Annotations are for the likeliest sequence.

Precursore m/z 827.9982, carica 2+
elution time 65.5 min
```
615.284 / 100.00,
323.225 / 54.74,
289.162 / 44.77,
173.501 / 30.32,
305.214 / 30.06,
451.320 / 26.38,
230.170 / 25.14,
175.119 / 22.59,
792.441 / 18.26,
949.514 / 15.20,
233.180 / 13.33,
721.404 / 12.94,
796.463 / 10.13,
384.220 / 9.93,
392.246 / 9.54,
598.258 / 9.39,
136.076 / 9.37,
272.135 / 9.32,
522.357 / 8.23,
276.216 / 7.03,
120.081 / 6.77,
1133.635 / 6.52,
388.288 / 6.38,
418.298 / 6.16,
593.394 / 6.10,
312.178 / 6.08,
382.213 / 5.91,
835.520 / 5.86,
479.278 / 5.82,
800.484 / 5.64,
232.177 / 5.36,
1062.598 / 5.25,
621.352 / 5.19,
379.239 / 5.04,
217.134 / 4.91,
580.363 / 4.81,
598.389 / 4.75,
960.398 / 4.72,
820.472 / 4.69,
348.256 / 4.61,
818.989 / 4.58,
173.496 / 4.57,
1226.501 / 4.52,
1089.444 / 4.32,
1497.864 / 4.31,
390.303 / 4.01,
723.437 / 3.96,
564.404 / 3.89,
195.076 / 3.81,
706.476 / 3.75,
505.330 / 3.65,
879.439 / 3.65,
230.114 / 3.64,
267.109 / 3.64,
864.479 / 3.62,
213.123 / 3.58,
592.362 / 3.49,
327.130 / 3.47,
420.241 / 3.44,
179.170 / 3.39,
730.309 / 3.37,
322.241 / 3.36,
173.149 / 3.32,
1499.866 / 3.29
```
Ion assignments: y1 +K(+304.21) at 451.320, y2 +A at 522.357, y3 +A at 593.394, y4 +L at 706.476, y5 +E at 835.520, b1 +(+304.21)-S at 392.246, b2 +S at 479.278, b3 +L at 592.362, b4 +E at 721.404, b5 +V at 820.472, b6 +E at 949.514, b7 +L at 1062.598, b8 +A at 1133.635, y2-NH3 at 505.330, precursor-H2O^2 at 818.989, cleaved tag at 305.214
Sequence: (+304.21)-SSLEVELAAK(+304.21) (prob. 0.99)
Mods: a TMTpro tag on the N-terminus and a TMTpro tag on K10; Share of listed intensity explained: 23%; Order not fixed by the main ion series: none

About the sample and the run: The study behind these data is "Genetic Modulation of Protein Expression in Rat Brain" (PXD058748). organism=Rattus norvegicus. Sample conditions: material: whole brain. Proteolysis: trypsin. Note that the data were acquired on Orbitrap Fusion with HCD fragmentation.